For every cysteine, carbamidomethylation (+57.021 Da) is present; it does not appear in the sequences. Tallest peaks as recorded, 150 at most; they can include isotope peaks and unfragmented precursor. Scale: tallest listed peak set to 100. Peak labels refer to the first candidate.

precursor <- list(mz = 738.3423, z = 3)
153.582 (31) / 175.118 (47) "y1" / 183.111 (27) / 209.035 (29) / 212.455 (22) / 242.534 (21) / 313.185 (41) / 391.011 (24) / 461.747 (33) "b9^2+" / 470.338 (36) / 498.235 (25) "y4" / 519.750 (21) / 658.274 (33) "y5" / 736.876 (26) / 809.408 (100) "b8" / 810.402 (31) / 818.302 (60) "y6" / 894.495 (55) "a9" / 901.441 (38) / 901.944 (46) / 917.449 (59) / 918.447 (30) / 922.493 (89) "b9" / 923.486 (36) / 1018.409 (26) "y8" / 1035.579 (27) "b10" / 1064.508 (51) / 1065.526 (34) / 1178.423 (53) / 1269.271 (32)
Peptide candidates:
1. RPCPALGGLICSLCCGEHR (strong)
Monoisotopic mass: 2212.0122 Da; Explained intensity: 42%; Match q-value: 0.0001; Protein: Uncharacterized protein (NITMOv2_0666, A0A0K2G911); Location: 14-32

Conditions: Source species: Nitrospira moscoviensis. Sample details: run type: fraction series; strain: M-1; genome: NZ_CP011801.1; material: cells; medium: NOB mineral salts medium with nitrite; setting: membrane bioreactor, steady state; extract: soluble protein fraction, high pH reversed-phase fractionated; fraction: high pH fraction 7. Cleavage enzyme: trypsin. MS used: Q Exactive.